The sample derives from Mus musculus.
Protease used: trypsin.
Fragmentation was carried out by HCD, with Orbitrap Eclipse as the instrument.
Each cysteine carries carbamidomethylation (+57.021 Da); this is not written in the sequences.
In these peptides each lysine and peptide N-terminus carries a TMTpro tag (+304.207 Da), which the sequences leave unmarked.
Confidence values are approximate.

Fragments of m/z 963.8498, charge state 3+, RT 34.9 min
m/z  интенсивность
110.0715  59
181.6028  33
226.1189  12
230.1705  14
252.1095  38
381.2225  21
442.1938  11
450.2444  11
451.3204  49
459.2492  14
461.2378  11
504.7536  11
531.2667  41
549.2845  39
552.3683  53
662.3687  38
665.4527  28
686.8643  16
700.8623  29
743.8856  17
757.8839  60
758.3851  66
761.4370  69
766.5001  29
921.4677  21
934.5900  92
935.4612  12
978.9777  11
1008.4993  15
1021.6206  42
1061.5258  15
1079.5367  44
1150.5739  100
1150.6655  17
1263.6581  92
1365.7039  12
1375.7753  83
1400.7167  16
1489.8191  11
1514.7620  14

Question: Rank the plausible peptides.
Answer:
1) EDLVCSAALHNPQESPATLTK	99%

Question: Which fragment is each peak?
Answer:
110.0715,immonium H
226.1189,internal PQ
252.1095,internal HN
442.1938,internal PQES
451.3204,y1
549.2845,b2
552.3683,y2
662.3687,b3
665.4527,y3
700.8623,b10^2
757.8839,b11^2
758.3851,b11^2+i
761.4370,b4
766.5001,y4
921.4677,b5
934.5900,y6
1008.4993,b6
1021.6206,y7
1061.5258,b7-18
1079.5367,b7
1150.5739,b8
1150.6655,y8
1263.6581,b9
1375.7753,y10
1400.7167,b10
1489.8191,y11
1514.7620,b11